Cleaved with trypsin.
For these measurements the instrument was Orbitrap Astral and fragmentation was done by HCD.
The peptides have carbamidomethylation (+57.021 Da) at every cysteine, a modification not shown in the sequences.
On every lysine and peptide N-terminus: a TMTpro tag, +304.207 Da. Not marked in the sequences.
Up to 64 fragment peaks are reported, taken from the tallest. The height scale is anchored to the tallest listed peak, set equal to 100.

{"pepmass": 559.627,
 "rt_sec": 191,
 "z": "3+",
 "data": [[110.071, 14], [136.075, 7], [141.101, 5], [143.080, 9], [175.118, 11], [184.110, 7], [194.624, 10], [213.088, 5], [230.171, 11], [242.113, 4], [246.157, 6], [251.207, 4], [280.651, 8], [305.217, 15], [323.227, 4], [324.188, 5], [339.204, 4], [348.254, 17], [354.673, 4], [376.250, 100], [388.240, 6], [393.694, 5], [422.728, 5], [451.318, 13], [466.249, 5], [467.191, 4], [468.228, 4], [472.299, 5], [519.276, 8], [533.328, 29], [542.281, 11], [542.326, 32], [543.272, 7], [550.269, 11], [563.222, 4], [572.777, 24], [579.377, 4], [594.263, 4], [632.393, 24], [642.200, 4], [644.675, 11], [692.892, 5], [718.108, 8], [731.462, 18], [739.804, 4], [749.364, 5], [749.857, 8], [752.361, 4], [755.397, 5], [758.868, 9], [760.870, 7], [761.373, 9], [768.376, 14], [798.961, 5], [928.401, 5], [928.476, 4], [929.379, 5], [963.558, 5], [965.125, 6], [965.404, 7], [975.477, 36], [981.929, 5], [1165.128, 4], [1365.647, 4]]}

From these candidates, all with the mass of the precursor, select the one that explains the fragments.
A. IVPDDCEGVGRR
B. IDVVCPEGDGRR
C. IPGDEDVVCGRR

It is B, IDVVCPEGDGRR.

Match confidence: almost certain
Ion assignments:
175.118 y1
388.240 y3
194.624 y3^2+
280.651 y5^2+
393.694 y7^2+
572.777 y10^2+
533.328 b2
632.393 b3
731.462 b4
542.281 y5-H2O
543.272 y5-NH3
768.376 y7-H2O
928.401 y8-H2O
929.379 y8-NH3
305.217 whole tag